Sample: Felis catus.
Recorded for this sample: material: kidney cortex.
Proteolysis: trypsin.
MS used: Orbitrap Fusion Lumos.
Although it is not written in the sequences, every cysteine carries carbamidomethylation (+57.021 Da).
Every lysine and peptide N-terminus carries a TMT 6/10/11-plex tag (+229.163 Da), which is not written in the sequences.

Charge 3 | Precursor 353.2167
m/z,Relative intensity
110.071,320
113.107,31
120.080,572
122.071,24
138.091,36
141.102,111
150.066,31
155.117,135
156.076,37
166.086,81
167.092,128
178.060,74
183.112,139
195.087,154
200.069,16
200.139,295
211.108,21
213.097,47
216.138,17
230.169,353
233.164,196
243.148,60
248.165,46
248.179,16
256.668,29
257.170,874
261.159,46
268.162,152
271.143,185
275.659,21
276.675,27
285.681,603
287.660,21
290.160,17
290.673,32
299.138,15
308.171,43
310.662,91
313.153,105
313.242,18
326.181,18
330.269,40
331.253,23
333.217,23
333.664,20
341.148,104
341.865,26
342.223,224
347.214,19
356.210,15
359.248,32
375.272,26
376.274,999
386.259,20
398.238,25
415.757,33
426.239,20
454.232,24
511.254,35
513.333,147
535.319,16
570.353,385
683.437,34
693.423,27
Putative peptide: WPGRLSL (uncertain, 60%)
Precursor neutral mass: 1056.628 Da
Identified fragments: intact tag at 230.169; p-H2O+++ at 347.214